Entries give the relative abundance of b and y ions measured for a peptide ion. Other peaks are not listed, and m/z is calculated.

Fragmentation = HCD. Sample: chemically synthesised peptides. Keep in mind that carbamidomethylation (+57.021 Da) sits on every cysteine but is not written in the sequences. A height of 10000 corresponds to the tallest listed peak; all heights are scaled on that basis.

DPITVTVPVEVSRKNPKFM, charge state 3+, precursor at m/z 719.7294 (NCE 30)
	1431.778   3000 y12
	1106.614   400 y9
	1007.545   500 y8
	973.051   1600 y17 2+
	916.509   9102 y16 2+
	866.983   2600 b16 2+
	865.985   4900 y15 2+
	816.451   5698 y14 2+
	765.927   1801 y13 2+
	716.392   10000 y12 2+
	636.317   400 y5
	627.335   600 b6
	526.287   1000 b5
	522.274   1500 y4
	427.219   2700 b4
	326.171   3701 b3
	297.127   500 y2
	213.087   4800 b2
	150.058   1899 y1

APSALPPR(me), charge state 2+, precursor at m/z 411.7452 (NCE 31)
	751.446   600 y7
	654.393   10000 y6
	567.361   3799 y5
	496.324   2800 y4
	440.250   200 b5
	383.240   9399 y3
	376.227   2800 y7 2+
	327.166   900 b4
	286.187   500 y2
	256.129   2700 b3
	248.666   200 y4 2+
	189.135   2100 y1
	169.097   2000 b2

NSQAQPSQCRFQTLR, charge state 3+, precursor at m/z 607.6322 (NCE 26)
	853.923   500 y14 2+
	810.407   3701 y13 2+
	746.378   7300 y12 2+
	710.859   3899 y11 2+
	646.830   10000 y10 2+
	598.304   1300 y9 2+
	554.788   200 y8 2+
	529.237   200 b5
	401.178   900 b4
	330.141   1000 b3
	202.082   800 b2
	175.119   200 y1

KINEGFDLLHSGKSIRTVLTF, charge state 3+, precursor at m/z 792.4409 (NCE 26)
	1208.700   2500 y11
	1124.110   3750 y20 2+
	1121.668   1250 y10
	1067.568   10000 y19 2+
	1055.094   1250 b19 2+
	1030.557   2500 b9
	1010.547   1250 y18 2+
	946.025   3750 y17 2+
	936.551   2500 y8
	804.389   1250 b7
	720.386   2500 b13 2+
	673.383   3750 y12 2+
	627.828   1250 b11 2+
	584.311   2500 b10 2+
	267.134   1250 y2
	242.186   1250 b2
	166.086   3750 y1

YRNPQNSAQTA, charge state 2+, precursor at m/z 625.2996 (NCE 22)
	1086.529   100 y10
	1059.497   6299 b9
	931.438   5400 b8
	930.428   1000 y9
	860.401   1700 b7
	816.385   1200 y8
	773.369   1899 b6
	659.326   2000 b5
	591.273   700 y6
	580.776   10000 b10 2+
	531.267   300 b4
	530.252   5698 b9 2+
	477.230   600 y5
	466.223   1200 b8 2+
	434.215   1500 b3
	430.704   300 b7 2+
	390.198   400 y4
	320.172   1100 b2
	319.161   1801 y3
	191.103   5000 y2

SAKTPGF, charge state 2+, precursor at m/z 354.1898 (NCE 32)
	620.340   300 y6
	549.303   1500 y5
	542.293   600 b6
	421.208   1801 y4
	388.219   3401 b4
	320.160   10000 y3
	287.171   1000 b3
	223.108   1300 y2
	166.086   4600 y1
	159.076   1400 b2

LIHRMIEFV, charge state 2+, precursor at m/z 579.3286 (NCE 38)
	1044.566   1600 y8
	931.482   10000 y7
	893.503   9102 b7
	794.423   3401 y6
	764.460   2900 b6
	651.376   5200 b5
	520.335   5698 b4
	447.255   1400 b7 2+
	364.234   1899 b3
	326.192   2700 b5 2+
	265.155   5200 y2
	260.671   2600 b4 2+
	227.175   1600 b2
	118.086   5698 y1

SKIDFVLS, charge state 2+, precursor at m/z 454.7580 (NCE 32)
	803.466   800 b7
	690.382   10000 b6
	591.314   7798 b5
	444.245   3601 b4
	329.218   1801 b3
	219.134   5698 y2
	216.134   3101 b2
	106.050   7300 y1

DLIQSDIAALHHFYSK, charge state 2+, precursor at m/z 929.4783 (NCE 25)
	1629.838   200 y14
	1624.812   900 b14
	1516.754   2800 y13
	1461.749   1300 b13
	1388.696   5801 y12
	1314.680   1600 b12
	1301.664   2400 y11
	1186.637   3401 y10
	1177.621   2300 b11
	1073.553   7700 y9
	1040.562   1000 b10
	1002.516   5098 y8
	931.478   4199 y7
	927.478   2700 b9
	871.965   2400 y15 2+
	856.441   4199 b8
	818.394   7202 y6
	815.423   7100 y14 2+
	812.910   2500 b14 2+
	785.404   2100 b7
	758.881   6899 y13 2+
	731.378   1000 b13 2+
	694.852   1700 y12 2+
	681.336   6299 y5
	672.320   3999 b6
	657.844   200 b12 2+
	651.336   200 y11 2+
	593.822   400 y10 2+
	557.293   1801 b5
	544.277   4600 y4
	537.280   100 y9 2+
	470.261   2600 b4
	397.208   4199 y3
	342.202   6099 b3
	234.145   3000 y2
	229.118   10000 b2
	147.113   500 y1

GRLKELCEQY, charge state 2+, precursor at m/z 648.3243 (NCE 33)
	1114.567   1600 b9
	1082.519   300 y8
	986.509   10000 b8
	857.466   3000 b7
	697.436   6401 b6
	599.213   500 y4
	584.352   6499 b5
	557.787   5801 b9 2+
	493.758   3999 b8 2+
	455.309   3999 b4
	439.182   400 y3
	429.237   2000 b7 2+
	349.221   600 b6 2+
	327.214   1000 b3
	310.140   2100 y2
	214.130   1801 b2
	182.081   3601 y1

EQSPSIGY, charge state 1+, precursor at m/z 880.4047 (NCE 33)
	699.331   500 b7
	642.309   600 b6
	536.271   10000 y5
	529.225   500 b5
	442.193   200 b4
	439.219   800 y4
	352.187   2300 y3
	345.140   5601 b3
	258.108   700 b2
	239.103   1700 y2
	182.081   1100 y1

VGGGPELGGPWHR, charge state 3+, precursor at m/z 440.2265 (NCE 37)
	1048.532   200 y9
	951.480   1400 y8
	822.437   3799 y7
	709.353   10000 y6
	652.331   2300 y5
	595.310   1600 y4
	524.770   500 y9 2+
	498.257   1000 y3
	497.235   300 b6
	476.243   100 y8 2+
	411.722   300 y7 2+
	368.193   100 b5
	355.180   400 y6 2+
	326.669   400 y5 2+
	312.178   1600 y2
	298.159   600 y4 2+
	271.140   200 b4
	214.119   200 b3
	175.119   2900 y1
	157.097   1100 b2

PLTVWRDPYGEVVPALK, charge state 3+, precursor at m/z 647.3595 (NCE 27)
	1072.604   500 y10
	922.009   2100 y16 2+
	868.468   300 b7
	865.467   10000 y15 2+
	814.943   2000 y14 2+
	812.488   900 y8
	765.409   2800 y13 2+
	756.896   300 b13 2+
	755.466   200 y7
	707.362   600 b12 2+
	672.370   500 y12 2+
	657.828   700 b11 2+
	626.424   500 y6
	564.795   300 b9 2+
	536.805   400 y10 2+
	527.355   400 y5
	434.737   700 b7 2+
	428.287   2400 y4
	411.260   300 b4
	312.192   1100 b3
	260.197   400 y2
	211.144   2900 b2
	147.113   600 y1